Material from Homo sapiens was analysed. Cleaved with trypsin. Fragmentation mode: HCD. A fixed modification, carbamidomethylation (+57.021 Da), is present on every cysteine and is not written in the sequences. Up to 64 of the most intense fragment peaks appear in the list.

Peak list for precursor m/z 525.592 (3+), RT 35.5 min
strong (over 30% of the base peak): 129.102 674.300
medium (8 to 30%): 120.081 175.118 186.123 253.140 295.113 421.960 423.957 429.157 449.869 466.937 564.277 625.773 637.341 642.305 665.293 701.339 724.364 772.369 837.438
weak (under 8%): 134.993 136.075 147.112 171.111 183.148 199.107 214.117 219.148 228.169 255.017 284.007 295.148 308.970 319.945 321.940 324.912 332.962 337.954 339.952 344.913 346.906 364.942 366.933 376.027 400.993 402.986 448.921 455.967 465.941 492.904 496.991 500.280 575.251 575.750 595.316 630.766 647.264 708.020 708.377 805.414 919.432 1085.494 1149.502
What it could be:
1) VKPTDDFAHEM[+15.9949]IR (high)
Molecular formula: C68H107N19O22S
Calculated monoisotopic mass: 1573.7559 Da
Bonds covered: 8 of 12
Residues the ladder does not order: V1-K2, E10-I12
Interpreted peaks: 120.08 = imm. F, 175.12 = y1, 228.17 = b2, 429.16 = int(PTDD), 449.87 = y11³⁺, 500.28 = y4-CH4SO, 564.28 = y4, 575.25 = y9²⁺, 575.75 = y9²⁺ isotope, 625.77 = y10²⁺, 637.34 = y5-CH4SO, 647.26 = int(PTDDFA), 665.29 = y11-H2O²⁺, 674.30 = y11²⁺, 701.34 = y5, 708.38 = y6-CH4SO, 772.37 = y6, 919.43 = y7, 1085.49 = y9-CH4SO, 1149.50 = y9